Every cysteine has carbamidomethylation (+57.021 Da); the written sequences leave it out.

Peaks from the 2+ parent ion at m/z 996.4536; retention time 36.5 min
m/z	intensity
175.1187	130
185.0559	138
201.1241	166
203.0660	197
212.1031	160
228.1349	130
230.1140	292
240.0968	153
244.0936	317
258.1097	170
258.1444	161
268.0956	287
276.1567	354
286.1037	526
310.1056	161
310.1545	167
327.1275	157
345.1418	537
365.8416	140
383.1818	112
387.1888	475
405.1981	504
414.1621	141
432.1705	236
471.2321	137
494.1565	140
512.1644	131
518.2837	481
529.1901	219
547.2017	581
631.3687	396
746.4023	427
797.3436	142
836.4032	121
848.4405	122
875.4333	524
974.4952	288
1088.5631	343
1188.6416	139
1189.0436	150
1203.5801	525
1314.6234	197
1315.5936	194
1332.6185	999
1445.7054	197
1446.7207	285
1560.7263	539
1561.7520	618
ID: DSTQDIEDNVEDLIEEK
ID confidence: confident, 99%
Monoisotopic mass: 1990.8855 Da
Precursor mass error: +3.6 ppm
Bonds covered: 13 of 16
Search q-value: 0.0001
Measured neutral mass: 1990.893 Da
Annotated peaks: 276.1567 = y2 | 405.1981 = y3 | 518.2837 = y4 | 631.3687 = y5 | 746.4023 = y6 | 875.4333 = y7 | 974.4952 = y8 | 1088.5631 = y9 | 1203.5801 = y10 | 1332.6185 = y11 | 1445.7054 = y12 | 1560.7263 = y13 | 203.0660 = b2 | 432.1705 = b4 | 547.2017 = b5 | 258.1444 = y2-H2O | 387.1888 = y3-H2O | 1314.6234 = y11-H2O | 1315.5936 = y11-NH3 | 185.0559 = b2-H2O | 286.1037 = b3-H2O | 414.1621 = b4-H2O | 529.1901 = b5-H2O | 212.1031 = int TQ-H2O | 230.1140 = int TQ | 244.0936 = int QD | 345.1418 = int TQD | 1446.7207 = y12 isotope

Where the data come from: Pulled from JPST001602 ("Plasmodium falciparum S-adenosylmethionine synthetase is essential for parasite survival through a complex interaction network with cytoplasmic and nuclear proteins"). Recorded for this sample: organism: Plasmodium falciparum; strain: NF54; extract: streptavidin pull-down of biotinylated proteins; method: nanoLC-MS/MS Orbitrap Exploris 480 DDA positive mode. The digesting enzyme was trypsin. How were the ions fragmented? By HCD.